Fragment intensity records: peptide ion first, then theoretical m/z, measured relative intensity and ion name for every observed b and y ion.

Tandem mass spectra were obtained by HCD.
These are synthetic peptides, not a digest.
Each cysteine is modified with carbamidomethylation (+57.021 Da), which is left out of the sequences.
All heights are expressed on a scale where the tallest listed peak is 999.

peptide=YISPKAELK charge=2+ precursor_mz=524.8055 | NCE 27
mz = 147.113 intensity = 104 ion = y1
mz = 260.197 intensity = 268 ion = y2
mz = 277.155 intensity = 360 ion = b2
mz = 294.689 intensity = 5 ion = y5^2
mz = 343.216 intensity = 40 ion = y6^2
mz = 364.187 intensity = 121 ion = b3
mz = 386.732 intensity = 559 ion = y7^2
mz = 389.239 intensity = 8 ion = y3
mz = 443.274 intensity = 102 ion = y8^2
mz = 460.277 intensity = 34 ion = y4
mz = 588.372 intensity = 29 ion = y5
mz = 660.372 intensity = 7 ion = b6
mz = 685.424 intensity = 323 ion = y6
mz = 772.456 intensity = 999 ion = y7
mz = 789.414 intensity = 189 ion = b7
mz = 885.540 intensity = 71 ion = y8
mz = 902.498 intensity = 54 ion = b8

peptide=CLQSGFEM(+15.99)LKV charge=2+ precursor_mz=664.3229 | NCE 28
mz = 246.181 intensity = 365 ion = y2
mz = 274.122 intensity = 999 ion = b2
mz = 318.175 intensity = 37 ion = y5^2
mz = 359.265 intensity = 87 ion = y3
mz = 402.181 intensity = 574 ion = b3
mz = 489.213 intensity = 99 ion = b4
mz = 506.301 intensity = 151 ion = y4
mz = 527.766 intensity = 49 ion = y9^2
mz = 584.308 intensity = 42 ion = y10^2
mz = 635.343 intensity = 128 ion = y5
mz = 782.412 intensity = 147 ion = y6
mz = 839.433 intensity = 420 ion = y7
mz = 926.465 intensity = 982 ion = y8
mz = 1054.524 intensity = 669 ion = y9
mz = 1082.464 intensity = 43 ion = b9
mz = 1167.608 intensity = 70 ion = y10

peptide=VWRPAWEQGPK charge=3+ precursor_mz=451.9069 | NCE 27
mz = 147.113 intensity = 5 ion = y1
mz = 221.632 intensity = 5 ion = b3^2
mz = 244.166 intensity = 19 ion = y2
mz = 270.158 intensity = 2 ion = b4^2
mz = 286.155 intensity = 14 ion = b2
mz = 301.187 intensity = 26 ion = y3
mz = 305.677 intensity = 7 ion = b5^2
mz = 372.687 intensity = 4 ion = y6^2
mz = 398.716 intensity = 7 ion = b6^2
mz = 429.246 intensity = 32 ion = y4
mz = 442.256 intensity = 10 ion = b3
mz = 456.732 intensity = 9 ion = y8^2
mz = 463.238 intensity = 7 ion = b7^2
mz = 527.267 intensity = 3 ion = b8^2
mz = 534.783 intensity = 221 ion = y9^2
mz = 555.778 intensity = 4 ion = b9^2
mz = 558.288 intensity = 49 ion = y5
mz = 610.346 intensity = 35 ion = b5
mz = 627.823 intensity = 999 ion = y10^2
mz = 744.367 intensity = 24 ion = y6
mz = 796.425 intensity = 15 ion = b6
mz = 815.405 intensity = 7 ion = y7
mz = 912.457 intensity = 33 ion = y8
mz = 925.468 intensity = 5 ion = b7
mz = 1110.548 intensity = 2 ion = b9

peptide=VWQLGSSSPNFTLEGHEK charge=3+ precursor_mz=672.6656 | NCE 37
mz = 147.113 intensity = 366 ion = y1
mz = 207.111 intensity = 80 ion = y3^2
mz = 276.155 intensity = 174 ion = y2
mz = 286.155 intensity = 999 ion = b2
mz = 413.214 intensity = 290 ion = y3
mz = 414.214 intensity = 524 ion = b3
mz = 470.236 intensity = 853 ion = y4
mz = 527.298 intensity = 71 ion = b4
mz = 586.291 intensity = 235 ion = y10^2
mz = 599.278 intensity = 499 ion = y5
mz = 629.807 intensity = 76 ion = y11^2
mz = 671.351 intensity = 72 ion = b6
mz = 712.362 intensity = 634 ion = y6
mz = 813.410 intensity = 716 ion = y7
mz = 942.468 intensity = 97 ion = b9
mz = 960.479 intensity = 465 ion = y8
mz = 1056.511 intensity = 94 ion = b10
mz = 1074.521 intensity = 351 ion = y9
mz = 1171.574 intensity = 715 ion = y10
mz = 1258.606 intensity = 97 ion = y11
mz = 1345.638 intensity = 111 ion = y12
mz = 1432.670 intensity = 100 ion = y13

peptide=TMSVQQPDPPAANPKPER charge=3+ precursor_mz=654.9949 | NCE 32
mz = 175.119 intensity = 30 ion = y1
mz = 233.095 intensity = 78 ion = b2
mz = 313.685 intensity = 6 ion = y5^2
mz = 320.127 intensity = 74 ion = b3
mz = 370.706 intensity = 3 ion = y6^2
mz = 401.214 intensity = 24 ion = y3
mz = 406.225 intensity = 5 ion = y7^2
mz = 419.196 intensity = 15 ion = b4
mz = 441.743 intensity = 6 ion = y8^2
mz = 490.270 intensity = 66 ion = y9^2
mz = 538.796 intensity = 999 ion = y10^2
mz = 547.254 intensity = 17 ion = b5
mz = 596.309 intensity = 23 ion = y11^2
mz = 626.362 intensity = 59 ion = y5
mz = 644.836 intensity = 122 ion = y12^2
mz = 675.313 intensity = 11 ion = b6
mz = 708.865 intensity = 8 ion = y13^2
mz = 740.405 intensity = 26 ion = y6
mz = 772.894 intensity = 6 ion = y14^2
mz = 811.442 intensity = 23 ion = y7
mz = 822.429 intensity = 4 ion = y15^2
mz = 865.945 intensity = 9 ion = y16^2
mz = 882.479 intensity = 17 ion = y8
mz = 887.393 intensity = 4 ion = b8
mz = 979.532 intensity = 51 ion = y9
mz = 1076.585 intensity = 129 ion = y10
mz = 1191.612 intensity = 8 ion = y11
mz = 1288.664 intensity = 32 ion = y12

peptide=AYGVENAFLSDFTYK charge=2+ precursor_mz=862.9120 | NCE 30
mz = 147.113 intensity = 110 ion = y1
mz = 235.108 intensity = 483 ion = b2
mz = 292.129 intensity = 999 ion = b3
mz = 310.176 intensity = 178 ion = y2
mz = 391.198 intensity = 201 ion = b4
mz = 411.224 intensity = 249 ion = y3
mz = 520.240 intensity = 96 ion = b5
mz = 558.292 intensity = 245 ion = y4
mz = 634.283 intensity = 89 ion = b6
mz = 673.319 intensity = 167 ion = y5
mz = 705.320 intensity = 169 ion = b7
mz = 760.351 intensity = 733 ion = y6
mz = 827.393 intensity = 33 ion = y14^2
mz = 852.389 intensity = 47 ion = b8
mz = 873.435 intensity = 722 ion = y7
mz = 1020.504 intensity = 983 ion = y8
mz = 1091.541 intensity = 450 ion = y9
mz = 1205.584 intensity = 732 ion = y10
mz = 1334.626 intensity = 861 ion = y11
mz = 1433.695 intensity = 65 ion = y12
mz = 1490.716 intensity = 305 ion = y13

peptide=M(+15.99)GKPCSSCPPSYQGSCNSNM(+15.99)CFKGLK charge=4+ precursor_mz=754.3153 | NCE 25
mz = 147.113 intensity = 12 ion = y1
mz = 205.064 intensity = 7 ion = b2
mz = 317.218 intensity = 29 ion = y3
mz = 333.159 intensity = 30 ion = b3
mz = 339.141 intensity = 19 ion = b6^2
mz = 382.657 intensity = 37 ion = b7^2
mz = 462.672 intensity = 150 ion = b8^2
mz = 511.199 intensity = 28 ion = b9^2
mz = 549.574 intensity = 8 ion = y14^3
mz = 559.725 intensity = 13 ion = b10^2
mz = 590.242 intensity = 22 ion = b5
mz = 603.241 intensity = 21 ion = b11^2
mz = 603.929 intensity = 6 ion = y15^3
mz = 665.290 intensity = 51 ion = y17^3
mz = 677.275 intensity = 36 ion = b6
mz = 684.773 intensity = 7 ion = b12^2
mz = 687.802 intensity = 9 ion = y11^2
mz = 697.641 intensity = 999 ion = y18^3
mz = 731.318 intensity = 11 ion = y12^2
mz = 750.985 intensity = 41 ion = y19^3
mz = 752.412 intensity = 8 ion = y6
mz = 759.829 intensity = 86 ion = y13^2
mz = 764.307 intensity = 104 ion = b7
mz = 823.858 intensity = 63 ion = y14^2
mz = 862.350 intensity = 17 ion = y22^3
mz = 894.701 intensity = 8 ion = y23^3
mz = 899.448 intensity = 7 ion = y7
mz = 905.389 intensity = 89 ion = y15^2
mz = 924.337 intensity = 362 ion = b8
mz = 948.906 intensity = 71 ion = y16^2
mz = 997.432 intensity = 318 ion = y17^2
mz = 1045.958 intensity = 479 ion = y18^2
mz = 1125.974 intensity = 23 ion = y19^2

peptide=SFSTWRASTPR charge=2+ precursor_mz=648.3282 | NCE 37
mz = 175.119 intensity = 817 ion = y1
mz = 235.108 intensity = 915 ion = b2
mz = 272.172 intensity = 522 ion = y2
mz = 322.140 intensity = 140 ion = b3
mz = 373.219 intensity = 171 ion = y3
mz = 437.238 intensity = 130 ion = y7^2
mz = 460.251 intensity = 193 ion = y4
mz = 487.762 intensity = 145 ion = y8^2
mz = 531.278 intensity = 999 ion = y9^2
mz = 531.289 intensity = 999 ion = y5
mz = 923.437 intensity = 146 ion = b8
mz = 1024.485 intensity = 475 ion = b9

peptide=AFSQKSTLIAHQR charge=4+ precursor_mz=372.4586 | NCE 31
mz = 175.119 intensity = 245 ion = y1
mz = 219.113 intensity = 58 ion = b2
mz = 220.622 intensity = 183 ion = y3^2
mz = 256.140 intensity = 131 ion = y4^2
mz = 303.178 intensity = 237 ion = y2
mz = 309.179 intensity = 35 ion = y8^3
mz = 312.682 intensity = 97 ion = y5^2
mz = 369.224 intensity = 81 ion = y6^2
mz = 419.748 intensity = 34 ion = y7^2
mz = 423.574 intensity = 68 ion = y11^3
mz = 432.235 intensity = 21 ion = b8^2
mz = 440.236 intensity = 465 ion = y3
mz = 463.264 intensity = 99 ion = y8^2
mz = 472.597 intensity = 18 ion = y12^3
mz = 511.274 intensity = 999 ion = y4
mz = 527.312 intensity = 150 ion = y9^2
mz = 624.358 intensity = 433 ion = y5
mz = 634.857 intensity = 16 ion = y11^2
mz = 737.442 intensity = 120 ion = y6
mz = 838.489 intensity = 92 ion = y7
mz = 925.521 intensity = 167 ion = y8

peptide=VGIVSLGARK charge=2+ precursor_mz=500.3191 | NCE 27
mz = 147.113 intensity = 42 ion = y1
mz = 157.097 intensity = 47 ion = b2
mz = 270.181 intensity = 514 ion = b3
mz = 272.682 intensity = 4 ion = y5^2
mz = 303.214 intensity = 15 ion = y2
mz = 316.198 intensity = 35 ion = y6^2
mz = 365.732 intensity = 280 ion = y7^2
mz = 369.250 intensity = 119 ion = b4
mz = 374.251 intensity = 32 ion = y3
mz = 422.274 intensity = 249 ion = y8^2
mz = 427.266 intensity = 11 ion = b9^2
mz = 431.272 intensity = 369 ion = y4
mz = 450.785 intensity = 399 ion = y9^2
mz = 456.282 intensity = 45 ion = b5
mz = 544.357 intensity = 227 ion = y5
mz = 569.366 intensity = 22 ion = b6
mz = 631.389 intensity = 999 ion = y6
mz = 730.457 intensity = 624 ion = y7
mz = 843.541 intensity = 39 ion = y8
mz = 853.525 intensity = 25 ion = b9
mz = 900.562 intensity = 103 ion = y9

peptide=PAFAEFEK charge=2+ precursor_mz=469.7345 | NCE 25
mz = 147.113 intensity = 105 ion = y1
mz = 169.097 intensity = 560 ion = b2
mz = 276.155 intensity = 47 ion = y2
mz = 316.166 intensity = 103 ion = b3
mz = 385.690 intensity = 18 ion = y6^2
mz = 387.203 intensity = 37 ion = b4
mz = 423.224 intensity = 111 ion = y3
mz = 516.245 intensity = 71 ion = b5
mz = 552.266 intensity = 77 ion = y4
mz = 623.304 intensity = 249 ion = y5
mz = 663.314 intensity = 45 ion = b6
mz = 770.372 intensity = 999 ion = y6
mz = 792.356 intensity = 47 ion = b7
mz = 841.409 intensity = 665 ion = y7

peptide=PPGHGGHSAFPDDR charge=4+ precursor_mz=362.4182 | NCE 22
mz = 175.119 intensity = 101 ion = y1
mz = 195.100 intensity = 13 ion = b4^2
mz = 214.103 intensity = 9 ion = b7^3
mz = 243.114 intensity = 97 ion = b8^3
mz = 251.616 intensity = 594 ion = y4^2
mz = 252.122 intensity = 125 ion = b6^2
mz = 266.793 intensity = 128 ion = b9^3
mz = 290.146 intensity = 407 ion = y2
mz = 315.816 intensity = 38 ion = b10^3
mz = 320.651 intensity = 235 ion = b7^2
mz = 325.151 intensity = 101 ion = y5^2
mz = 364.167 intensity = 441 ion = b8^2
mz = 386.509 intensity = 5 ion = b12^3
mz = 389.193 intensity = 5 ion = b4
mz = 399.179 intensity = 10 ion = y11^3
mz = 399.686 intensity = 860 ion = b9^2
mz = 405.173 intensity = 276 ion = y3
mz = 418.187 intensity = 3 ion = y12^3
mz = 450.538 intensity = 59 ion = y13^3
mz = 473.220 intensity = 152 ion = b10^2
mz = 502.226 intensity = 999 ion = y4
mz = 503.236 intensity = 235 ion = b6
mz = 529.736 intensity = 9 ion = y10^2
mz = 579.260 intensity = 2 ion = b12^2
mz = 598.266 intensity = 2 ion = y11^2
mz = 626.776 intensity = 6 ion = y12^2
mz = 640.295 intensity = 21 ion = b7
mz = 649.294 intensity = 99 ion = y5
mz = 720.331 intensity = 8 ion = y6
mz = 727.327 intensity = 2 ion = b8
mz = 798.364 intensity = 24 ion = b9
mz = 807.363 intensity = 5 ion = y7